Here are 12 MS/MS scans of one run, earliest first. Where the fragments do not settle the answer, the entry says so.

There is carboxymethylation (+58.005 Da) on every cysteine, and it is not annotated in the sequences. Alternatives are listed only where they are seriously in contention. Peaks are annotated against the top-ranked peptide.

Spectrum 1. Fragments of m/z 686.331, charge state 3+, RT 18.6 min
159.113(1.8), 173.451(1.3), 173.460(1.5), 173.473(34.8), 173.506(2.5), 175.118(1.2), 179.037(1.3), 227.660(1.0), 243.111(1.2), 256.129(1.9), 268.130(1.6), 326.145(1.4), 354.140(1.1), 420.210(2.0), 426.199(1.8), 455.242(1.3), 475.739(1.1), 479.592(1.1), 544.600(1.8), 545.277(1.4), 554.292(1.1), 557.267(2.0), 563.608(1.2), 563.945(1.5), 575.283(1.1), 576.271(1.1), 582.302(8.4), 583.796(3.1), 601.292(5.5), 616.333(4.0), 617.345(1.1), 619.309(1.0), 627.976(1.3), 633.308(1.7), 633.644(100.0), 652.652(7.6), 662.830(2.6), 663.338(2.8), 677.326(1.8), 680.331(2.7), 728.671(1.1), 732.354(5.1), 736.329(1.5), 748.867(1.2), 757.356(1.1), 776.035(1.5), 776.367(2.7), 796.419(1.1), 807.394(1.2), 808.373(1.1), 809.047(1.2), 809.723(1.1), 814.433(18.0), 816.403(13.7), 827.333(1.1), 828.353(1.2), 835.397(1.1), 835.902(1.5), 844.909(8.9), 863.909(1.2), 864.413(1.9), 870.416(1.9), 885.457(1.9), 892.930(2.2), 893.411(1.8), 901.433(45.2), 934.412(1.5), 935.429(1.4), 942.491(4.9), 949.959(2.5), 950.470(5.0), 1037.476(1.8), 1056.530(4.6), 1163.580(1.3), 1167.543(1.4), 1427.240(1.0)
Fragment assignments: no assignments
Top hit: none found
Neutral mass: 2055.971 Da

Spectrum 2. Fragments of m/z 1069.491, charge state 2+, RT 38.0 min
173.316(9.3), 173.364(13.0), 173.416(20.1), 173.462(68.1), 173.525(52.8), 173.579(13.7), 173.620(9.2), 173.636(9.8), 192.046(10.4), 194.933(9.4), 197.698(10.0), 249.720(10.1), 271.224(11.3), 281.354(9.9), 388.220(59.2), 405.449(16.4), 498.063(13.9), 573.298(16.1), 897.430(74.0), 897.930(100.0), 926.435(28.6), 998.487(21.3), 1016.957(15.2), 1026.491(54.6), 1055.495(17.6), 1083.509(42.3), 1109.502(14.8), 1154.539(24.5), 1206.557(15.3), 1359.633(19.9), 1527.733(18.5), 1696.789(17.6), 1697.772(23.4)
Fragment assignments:
- 1055.495: y9
- 1154.539: y10 +V
- 1083.509: b10
Top hit: AGYLSETDFVMVEEGFSTR 0.50
Neutral mass: 2136.967 Da

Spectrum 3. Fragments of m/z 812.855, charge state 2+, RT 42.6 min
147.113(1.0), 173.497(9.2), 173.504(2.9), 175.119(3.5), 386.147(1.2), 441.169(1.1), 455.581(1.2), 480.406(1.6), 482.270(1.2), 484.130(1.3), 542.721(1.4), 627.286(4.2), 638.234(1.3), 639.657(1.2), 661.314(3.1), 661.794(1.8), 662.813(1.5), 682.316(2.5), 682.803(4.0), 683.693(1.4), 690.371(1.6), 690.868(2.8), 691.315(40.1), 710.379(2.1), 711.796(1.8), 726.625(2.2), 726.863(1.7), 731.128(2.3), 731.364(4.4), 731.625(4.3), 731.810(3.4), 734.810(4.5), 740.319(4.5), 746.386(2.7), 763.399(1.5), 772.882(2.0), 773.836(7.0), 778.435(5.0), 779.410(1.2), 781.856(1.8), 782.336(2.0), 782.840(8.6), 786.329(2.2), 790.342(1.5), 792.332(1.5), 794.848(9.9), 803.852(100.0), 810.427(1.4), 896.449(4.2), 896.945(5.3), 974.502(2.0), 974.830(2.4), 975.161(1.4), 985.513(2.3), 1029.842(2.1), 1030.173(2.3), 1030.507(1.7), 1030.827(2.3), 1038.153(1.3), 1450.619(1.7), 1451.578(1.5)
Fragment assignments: no assignments
Top hit: unknown
Neutral mass: 1623.695 Da

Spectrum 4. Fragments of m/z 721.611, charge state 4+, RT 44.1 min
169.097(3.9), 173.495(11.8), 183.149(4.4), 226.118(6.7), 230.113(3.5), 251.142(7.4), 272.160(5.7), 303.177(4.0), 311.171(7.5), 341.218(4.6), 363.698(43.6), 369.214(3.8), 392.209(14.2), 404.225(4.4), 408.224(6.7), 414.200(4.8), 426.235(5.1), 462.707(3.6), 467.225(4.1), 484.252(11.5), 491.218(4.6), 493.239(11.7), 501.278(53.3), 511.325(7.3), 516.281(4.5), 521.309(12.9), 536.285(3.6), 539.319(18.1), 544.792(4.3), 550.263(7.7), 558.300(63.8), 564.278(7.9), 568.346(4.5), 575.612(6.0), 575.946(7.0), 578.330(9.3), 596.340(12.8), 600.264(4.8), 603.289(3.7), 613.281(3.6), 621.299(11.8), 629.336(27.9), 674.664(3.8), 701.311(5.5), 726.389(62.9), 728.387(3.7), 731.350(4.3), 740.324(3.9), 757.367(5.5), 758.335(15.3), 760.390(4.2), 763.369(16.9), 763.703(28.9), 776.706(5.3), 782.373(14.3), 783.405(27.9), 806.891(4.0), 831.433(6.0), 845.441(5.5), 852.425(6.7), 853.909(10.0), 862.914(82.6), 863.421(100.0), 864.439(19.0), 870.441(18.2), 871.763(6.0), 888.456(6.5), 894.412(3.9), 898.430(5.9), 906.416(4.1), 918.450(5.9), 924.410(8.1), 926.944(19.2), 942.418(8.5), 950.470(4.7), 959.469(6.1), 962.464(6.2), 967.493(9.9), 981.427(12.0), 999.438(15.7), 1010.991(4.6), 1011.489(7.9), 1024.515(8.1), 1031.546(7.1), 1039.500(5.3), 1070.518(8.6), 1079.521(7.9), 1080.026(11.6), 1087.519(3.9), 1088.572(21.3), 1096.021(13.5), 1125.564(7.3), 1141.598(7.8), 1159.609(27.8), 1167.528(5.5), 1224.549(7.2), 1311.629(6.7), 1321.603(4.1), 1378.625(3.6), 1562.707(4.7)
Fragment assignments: no assignments
Top hit: unidentified
Neutral mass: 2882.415 Da

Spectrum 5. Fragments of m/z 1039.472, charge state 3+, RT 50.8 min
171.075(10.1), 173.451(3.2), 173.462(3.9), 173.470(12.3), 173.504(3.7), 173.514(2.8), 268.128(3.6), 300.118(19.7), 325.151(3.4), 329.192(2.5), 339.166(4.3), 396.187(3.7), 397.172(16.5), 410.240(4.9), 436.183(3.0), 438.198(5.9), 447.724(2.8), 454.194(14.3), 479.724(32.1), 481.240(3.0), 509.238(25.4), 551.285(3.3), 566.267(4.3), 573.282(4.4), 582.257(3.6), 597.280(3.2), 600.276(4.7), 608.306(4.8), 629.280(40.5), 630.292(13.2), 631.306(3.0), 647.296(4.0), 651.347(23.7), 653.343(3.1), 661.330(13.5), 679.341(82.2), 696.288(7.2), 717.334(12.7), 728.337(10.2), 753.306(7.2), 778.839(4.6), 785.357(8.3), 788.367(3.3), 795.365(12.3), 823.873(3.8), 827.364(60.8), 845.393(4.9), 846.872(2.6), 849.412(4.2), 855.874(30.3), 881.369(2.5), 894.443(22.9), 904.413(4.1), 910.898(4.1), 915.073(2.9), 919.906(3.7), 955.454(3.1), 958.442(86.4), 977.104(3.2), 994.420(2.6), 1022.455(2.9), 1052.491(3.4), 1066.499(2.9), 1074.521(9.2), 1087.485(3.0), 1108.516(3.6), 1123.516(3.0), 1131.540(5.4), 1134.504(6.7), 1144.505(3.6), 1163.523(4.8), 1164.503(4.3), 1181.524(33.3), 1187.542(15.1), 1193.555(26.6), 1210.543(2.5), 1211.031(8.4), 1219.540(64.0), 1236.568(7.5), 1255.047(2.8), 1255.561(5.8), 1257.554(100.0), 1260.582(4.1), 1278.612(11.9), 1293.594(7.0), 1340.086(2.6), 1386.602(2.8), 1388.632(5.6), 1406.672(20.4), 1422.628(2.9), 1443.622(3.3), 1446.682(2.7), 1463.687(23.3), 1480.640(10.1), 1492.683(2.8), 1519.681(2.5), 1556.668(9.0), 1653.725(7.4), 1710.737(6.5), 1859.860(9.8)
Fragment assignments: no assignments
Top hit: unidentified
Neutral mass: 3115.394 Da

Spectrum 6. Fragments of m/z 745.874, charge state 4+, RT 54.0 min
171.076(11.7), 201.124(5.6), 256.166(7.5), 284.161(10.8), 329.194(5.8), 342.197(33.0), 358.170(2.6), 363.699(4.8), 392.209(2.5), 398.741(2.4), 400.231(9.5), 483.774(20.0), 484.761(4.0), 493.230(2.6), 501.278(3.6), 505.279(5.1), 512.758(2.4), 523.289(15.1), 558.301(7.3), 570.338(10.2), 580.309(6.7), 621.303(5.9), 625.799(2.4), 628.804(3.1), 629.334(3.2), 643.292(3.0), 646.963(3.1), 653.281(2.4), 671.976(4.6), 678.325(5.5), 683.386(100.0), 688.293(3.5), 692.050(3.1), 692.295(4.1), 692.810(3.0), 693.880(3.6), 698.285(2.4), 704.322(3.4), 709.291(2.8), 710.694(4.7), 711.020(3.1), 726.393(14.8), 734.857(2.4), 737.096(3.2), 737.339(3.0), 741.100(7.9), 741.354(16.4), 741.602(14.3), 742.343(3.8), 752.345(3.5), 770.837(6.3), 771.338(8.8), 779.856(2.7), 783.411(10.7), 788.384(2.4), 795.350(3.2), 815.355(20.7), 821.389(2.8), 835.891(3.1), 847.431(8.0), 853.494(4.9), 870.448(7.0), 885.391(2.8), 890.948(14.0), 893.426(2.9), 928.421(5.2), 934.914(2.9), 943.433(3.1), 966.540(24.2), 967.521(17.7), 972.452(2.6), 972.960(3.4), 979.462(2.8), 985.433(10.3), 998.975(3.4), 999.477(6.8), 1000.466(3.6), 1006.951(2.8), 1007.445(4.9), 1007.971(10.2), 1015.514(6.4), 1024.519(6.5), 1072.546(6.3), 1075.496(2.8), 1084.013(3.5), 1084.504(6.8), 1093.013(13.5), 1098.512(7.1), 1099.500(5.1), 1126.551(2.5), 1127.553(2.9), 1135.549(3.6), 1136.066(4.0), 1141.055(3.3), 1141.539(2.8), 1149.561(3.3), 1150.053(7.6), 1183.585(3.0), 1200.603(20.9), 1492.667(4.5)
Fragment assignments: no assignments
Top hit: unknown
Neutral mass: 2979.467 Da

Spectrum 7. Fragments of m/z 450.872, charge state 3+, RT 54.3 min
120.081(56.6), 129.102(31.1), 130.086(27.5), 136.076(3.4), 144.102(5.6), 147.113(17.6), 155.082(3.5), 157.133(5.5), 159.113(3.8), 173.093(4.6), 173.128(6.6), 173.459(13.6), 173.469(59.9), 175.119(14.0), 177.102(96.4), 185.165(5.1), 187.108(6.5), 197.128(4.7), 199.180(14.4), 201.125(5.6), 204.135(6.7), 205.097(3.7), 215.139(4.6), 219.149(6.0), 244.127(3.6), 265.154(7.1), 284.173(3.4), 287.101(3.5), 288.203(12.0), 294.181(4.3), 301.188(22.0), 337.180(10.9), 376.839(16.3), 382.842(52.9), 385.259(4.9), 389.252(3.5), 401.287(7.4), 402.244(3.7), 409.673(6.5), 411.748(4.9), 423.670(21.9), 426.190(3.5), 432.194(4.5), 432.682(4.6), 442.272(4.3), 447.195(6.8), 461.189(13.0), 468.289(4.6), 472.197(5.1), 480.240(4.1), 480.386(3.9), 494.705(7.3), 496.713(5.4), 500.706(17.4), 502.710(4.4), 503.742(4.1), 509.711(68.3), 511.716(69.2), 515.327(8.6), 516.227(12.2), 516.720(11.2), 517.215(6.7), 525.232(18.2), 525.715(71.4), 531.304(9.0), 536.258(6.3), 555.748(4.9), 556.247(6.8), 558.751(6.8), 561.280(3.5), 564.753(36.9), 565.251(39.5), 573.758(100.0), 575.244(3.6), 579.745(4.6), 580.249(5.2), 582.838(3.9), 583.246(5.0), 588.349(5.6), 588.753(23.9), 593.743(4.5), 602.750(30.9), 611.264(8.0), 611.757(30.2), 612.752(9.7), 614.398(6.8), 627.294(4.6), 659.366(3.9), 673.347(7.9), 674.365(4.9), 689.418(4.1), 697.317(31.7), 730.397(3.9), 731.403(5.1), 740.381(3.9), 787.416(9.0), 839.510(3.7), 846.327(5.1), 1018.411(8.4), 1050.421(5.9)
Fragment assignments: no assignments
Top hit: no confident match
Neutral mass: 1349.594 Da

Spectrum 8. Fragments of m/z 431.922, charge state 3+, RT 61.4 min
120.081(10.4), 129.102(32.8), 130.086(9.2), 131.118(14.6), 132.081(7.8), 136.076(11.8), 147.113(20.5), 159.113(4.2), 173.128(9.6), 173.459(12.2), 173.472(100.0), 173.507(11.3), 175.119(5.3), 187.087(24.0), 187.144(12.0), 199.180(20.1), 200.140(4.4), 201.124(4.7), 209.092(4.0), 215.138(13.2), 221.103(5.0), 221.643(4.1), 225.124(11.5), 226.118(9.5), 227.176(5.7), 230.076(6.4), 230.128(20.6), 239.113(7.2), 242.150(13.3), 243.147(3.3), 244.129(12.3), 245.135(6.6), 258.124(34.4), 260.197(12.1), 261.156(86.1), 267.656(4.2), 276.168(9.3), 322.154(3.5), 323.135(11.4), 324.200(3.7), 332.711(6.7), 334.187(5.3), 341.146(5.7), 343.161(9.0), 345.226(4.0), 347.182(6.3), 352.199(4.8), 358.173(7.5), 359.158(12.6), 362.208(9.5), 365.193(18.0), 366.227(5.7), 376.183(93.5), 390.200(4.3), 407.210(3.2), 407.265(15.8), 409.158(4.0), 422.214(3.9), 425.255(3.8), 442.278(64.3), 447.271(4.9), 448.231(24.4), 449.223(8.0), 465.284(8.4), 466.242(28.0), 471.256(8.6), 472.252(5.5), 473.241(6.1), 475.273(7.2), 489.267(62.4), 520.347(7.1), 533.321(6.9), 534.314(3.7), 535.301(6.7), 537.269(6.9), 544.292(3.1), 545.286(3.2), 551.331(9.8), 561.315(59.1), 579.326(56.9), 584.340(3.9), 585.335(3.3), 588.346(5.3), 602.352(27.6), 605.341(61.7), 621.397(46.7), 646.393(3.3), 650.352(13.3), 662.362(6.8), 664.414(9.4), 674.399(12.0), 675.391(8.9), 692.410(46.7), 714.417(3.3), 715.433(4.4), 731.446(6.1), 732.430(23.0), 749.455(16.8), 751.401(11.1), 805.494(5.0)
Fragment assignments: no assignments
Top hit: no peptide assigned
Neutral mass: 1292.744 Da

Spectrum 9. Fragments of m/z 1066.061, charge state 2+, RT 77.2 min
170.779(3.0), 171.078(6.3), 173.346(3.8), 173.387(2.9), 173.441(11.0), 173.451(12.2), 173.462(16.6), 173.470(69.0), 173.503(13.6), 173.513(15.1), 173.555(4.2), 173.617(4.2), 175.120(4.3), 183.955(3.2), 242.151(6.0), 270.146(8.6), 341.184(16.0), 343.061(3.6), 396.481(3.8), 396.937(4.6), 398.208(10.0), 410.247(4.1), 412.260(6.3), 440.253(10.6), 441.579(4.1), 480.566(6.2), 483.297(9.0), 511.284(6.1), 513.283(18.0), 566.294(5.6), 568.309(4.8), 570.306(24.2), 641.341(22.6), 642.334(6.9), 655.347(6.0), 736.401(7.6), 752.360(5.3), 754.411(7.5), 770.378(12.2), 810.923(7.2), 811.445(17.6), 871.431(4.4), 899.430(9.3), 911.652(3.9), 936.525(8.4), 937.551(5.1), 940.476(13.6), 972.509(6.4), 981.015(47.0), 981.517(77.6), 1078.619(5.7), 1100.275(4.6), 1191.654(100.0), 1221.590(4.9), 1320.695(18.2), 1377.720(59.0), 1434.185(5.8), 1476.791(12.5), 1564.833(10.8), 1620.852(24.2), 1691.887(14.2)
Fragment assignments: no assignments
Top hit: not identified
Neutral mass: 2130.107 Da

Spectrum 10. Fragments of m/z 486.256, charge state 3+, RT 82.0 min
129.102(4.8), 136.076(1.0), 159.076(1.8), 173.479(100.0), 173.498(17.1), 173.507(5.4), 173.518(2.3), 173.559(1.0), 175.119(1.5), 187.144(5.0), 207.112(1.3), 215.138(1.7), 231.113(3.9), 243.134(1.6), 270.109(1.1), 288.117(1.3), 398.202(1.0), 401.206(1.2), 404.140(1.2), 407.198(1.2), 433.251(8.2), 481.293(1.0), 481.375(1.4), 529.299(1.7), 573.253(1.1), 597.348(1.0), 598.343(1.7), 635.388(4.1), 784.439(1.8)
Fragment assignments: no assignments
Top hit: no peptide assigned
Neutral mass: 1455.746 Da

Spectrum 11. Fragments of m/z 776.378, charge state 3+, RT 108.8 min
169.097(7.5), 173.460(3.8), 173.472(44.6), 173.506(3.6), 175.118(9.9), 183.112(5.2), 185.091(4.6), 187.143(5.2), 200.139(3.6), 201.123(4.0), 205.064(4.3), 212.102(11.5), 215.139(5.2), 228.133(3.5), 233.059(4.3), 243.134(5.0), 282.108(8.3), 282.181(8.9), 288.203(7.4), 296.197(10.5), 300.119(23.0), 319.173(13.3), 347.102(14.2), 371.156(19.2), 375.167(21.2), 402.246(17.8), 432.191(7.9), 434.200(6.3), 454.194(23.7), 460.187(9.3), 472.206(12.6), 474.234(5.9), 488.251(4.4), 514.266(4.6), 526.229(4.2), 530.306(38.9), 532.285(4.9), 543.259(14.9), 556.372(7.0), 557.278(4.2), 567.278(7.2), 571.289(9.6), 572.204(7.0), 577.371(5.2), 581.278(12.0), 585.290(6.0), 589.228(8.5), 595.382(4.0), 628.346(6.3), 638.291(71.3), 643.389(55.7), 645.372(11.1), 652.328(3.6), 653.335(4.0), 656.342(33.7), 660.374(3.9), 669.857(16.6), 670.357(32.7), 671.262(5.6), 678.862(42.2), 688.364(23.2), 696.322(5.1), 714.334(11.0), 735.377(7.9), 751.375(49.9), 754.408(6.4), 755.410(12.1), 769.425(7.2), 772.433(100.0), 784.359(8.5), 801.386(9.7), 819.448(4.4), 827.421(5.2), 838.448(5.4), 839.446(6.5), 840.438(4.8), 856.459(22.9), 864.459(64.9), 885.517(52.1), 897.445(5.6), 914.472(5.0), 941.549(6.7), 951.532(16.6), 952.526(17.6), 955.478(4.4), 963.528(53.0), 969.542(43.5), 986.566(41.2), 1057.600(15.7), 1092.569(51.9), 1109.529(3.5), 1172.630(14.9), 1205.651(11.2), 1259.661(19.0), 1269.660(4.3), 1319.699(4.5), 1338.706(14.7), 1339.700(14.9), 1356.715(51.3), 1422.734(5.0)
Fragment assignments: no assignments
Top hit: not identified
Neutral mass: 2326.112 Da
Several fragments fit a peptide of similar m/z: VTLPNYPAIPSDATLEIQNLR, charge 3, m/z 775.75; its peaks: y1 175.118, b2 201.123, y2 288.203, y3 402.246, y4 530.306, y5 643.389, b6 688.364, y6 772.433, b8 856.459, y7 885.517, b9 969.542, y8 986.566, y9 1057.600, y10 1172.630, y11 1259.661, y12 1356.715

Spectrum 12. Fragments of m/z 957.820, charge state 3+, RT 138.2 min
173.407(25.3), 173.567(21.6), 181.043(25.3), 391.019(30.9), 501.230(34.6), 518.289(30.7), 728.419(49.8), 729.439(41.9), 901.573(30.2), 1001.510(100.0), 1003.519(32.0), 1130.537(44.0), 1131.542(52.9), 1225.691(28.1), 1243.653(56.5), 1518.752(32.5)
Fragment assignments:
- 518.289: y4
- 728.419: y6 +PI
- 1001.510: y9 +GSE
- 1130.537: y10 +E
- 1243.653: y11 +I
- 501.230: b5
- 1131.542: y10 isotope
Top hit: ADLNSITESSAALQNLIEGSEPILEEK 0.60
Neutral mass: 2870.438 Da

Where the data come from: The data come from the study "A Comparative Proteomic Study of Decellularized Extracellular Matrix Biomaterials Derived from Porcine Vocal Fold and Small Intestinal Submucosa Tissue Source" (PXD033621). The specimen is from Sus scrofa. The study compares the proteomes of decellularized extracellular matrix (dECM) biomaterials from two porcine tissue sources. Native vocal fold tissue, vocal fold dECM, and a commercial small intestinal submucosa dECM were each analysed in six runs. Sample conditions: material: vocal fold; treatment: decellularized. Digestion of the proteins employed trypsin. Acquisition was done on Orbitrap Fusion.